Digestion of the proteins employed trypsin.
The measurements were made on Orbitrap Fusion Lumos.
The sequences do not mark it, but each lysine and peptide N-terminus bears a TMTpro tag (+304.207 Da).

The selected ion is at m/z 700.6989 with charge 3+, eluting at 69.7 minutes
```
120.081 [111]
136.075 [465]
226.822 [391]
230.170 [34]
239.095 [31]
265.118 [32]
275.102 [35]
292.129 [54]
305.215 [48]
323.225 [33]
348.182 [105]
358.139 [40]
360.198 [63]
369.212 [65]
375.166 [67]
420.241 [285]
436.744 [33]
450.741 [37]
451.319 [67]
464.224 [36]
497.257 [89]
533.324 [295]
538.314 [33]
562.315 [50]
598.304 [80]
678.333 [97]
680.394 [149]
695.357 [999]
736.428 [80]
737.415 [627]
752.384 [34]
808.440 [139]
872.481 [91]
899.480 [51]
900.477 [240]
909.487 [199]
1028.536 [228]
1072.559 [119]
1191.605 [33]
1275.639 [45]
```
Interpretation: N[Deamidated]IFGYQYTIPTHQGR [0.99]
PTMs: deamidation on N1; Formula: C90[13C]7H143N23[15N]2O27; Monoisotopic mass: 2099.0761 Da; Explained intensity: 80%; Backbone bonds with an ion: 12 of 14; Measured neutral mass: 2099.075 Da; Order not fixed by the main ion series: Q13-R15
Peak assignments:
120.081 → Imm-F
136.075 → Imm-Y
265.118 → int(YT)
292.129 → int(YQ)
305.215 → intact tag
348.182 → y6++
360.198 → y3
420.241 → b1
464.224 → int(PTHQ)
497.257 → y4
533.324 → b2
598.304 → y5
678.333 → y6-NH3
680.394 → b3
695.357 → y6
737.415 → b4
808.440 → y7
872.481 → a5
900.477 → b5
909.487 → y8
1028.536 → b6
1072.559 → y9
1191.605 → b7